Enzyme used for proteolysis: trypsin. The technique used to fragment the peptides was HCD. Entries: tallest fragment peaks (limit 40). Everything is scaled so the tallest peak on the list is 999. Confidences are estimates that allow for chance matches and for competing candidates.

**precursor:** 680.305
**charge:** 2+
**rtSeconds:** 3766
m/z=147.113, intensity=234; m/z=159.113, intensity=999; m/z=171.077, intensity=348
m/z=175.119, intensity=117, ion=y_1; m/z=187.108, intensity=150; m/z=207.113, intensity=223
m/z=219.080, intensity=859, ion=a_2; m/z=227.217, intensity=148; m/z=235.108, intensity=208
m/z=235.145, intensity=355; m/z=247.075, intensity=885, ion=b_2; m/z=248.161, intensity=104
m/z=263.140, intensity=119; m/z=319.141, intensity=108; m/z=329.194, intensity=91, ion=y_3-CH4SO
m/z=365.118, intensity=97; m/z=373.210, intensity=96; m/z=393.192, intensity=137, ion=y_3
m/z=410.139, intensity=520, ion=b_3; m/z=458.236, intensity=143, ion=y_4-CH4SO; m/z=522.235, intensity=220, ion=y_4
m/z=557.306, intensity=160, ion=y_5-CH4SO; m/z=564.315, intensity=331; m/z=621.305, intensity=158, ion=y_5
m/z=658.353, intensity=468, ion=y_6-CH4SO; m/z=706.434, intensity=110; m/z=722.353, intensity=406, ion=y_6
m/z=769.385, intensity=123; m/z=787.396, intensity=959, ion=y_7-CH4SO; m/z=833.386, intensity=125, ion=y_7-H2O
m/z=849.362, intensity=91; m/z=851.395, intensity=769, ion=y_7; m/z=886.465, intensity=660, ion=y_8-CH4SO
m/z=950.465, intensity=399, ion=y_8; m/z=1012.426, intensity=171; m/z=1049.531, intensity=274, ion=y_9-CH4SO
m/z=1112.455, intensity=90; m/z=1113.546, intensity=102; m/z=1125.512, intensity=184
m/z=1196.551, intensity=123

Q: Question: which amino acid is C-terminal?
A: Arginine [R].

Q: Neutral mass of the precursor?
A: 1358.595 Da, obtained as 2 × (m/z − 1.00728).

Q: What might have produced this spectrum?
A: DMYVETVEAM(ox)R
Reliability: probable, 90%

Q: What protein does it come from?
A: Myosin-9 isoform X1 (myh9b, A0AC58J082), residues 322 to 332.

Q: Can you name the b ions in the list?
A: b2 and b3.

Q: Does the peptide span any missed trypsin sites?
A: Zero.